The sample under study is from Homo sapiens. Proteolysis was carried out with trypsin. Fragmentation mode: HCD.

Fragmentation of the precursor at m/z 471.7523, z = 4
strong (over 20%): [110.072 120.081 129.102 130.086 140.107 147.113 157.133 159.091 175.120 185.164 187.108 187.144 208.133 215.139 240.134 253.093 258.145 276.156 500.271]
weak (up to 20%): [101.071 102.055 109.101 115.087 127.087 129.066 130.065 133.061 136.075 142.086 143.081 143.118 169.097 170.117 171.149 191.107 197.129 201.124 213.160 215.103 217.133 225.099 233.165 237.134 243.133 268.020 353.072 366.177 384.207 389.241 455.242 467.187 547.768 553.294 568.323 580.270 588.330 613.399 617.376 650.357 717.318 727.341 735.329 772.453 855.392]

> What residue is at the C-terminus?
It is lysine (K).

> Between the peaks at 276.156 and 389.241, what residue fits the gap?
The peaks are 113.085 apart, matching leucine or isoleucine (L/I) with residue mass 113.084.

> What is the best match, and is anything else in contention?
1. DVDHLFQKELAAQLEK - 99%

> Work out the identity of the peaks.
{"147.113": "y1", "276.156": "y2", "389.241": "y3", "588.330": "y5", "772.453": "y7", "215.103": "b2", "467.187": "b4", "580.270": "b5", "727.341": "b6", "855.392": "b7", "129.102": "y1-H2O", "130.086": "y1-NH3", "258.145": "y2-H2O", "500.271": "y4-NH3", "547.768": "b9-H2O++", "187.108": "a2", "366.177": "int(DHL)", "101.071": "immonium Q", "102.055": "immonium E", "110.072": "immonium H", "120.081": "immonium F"}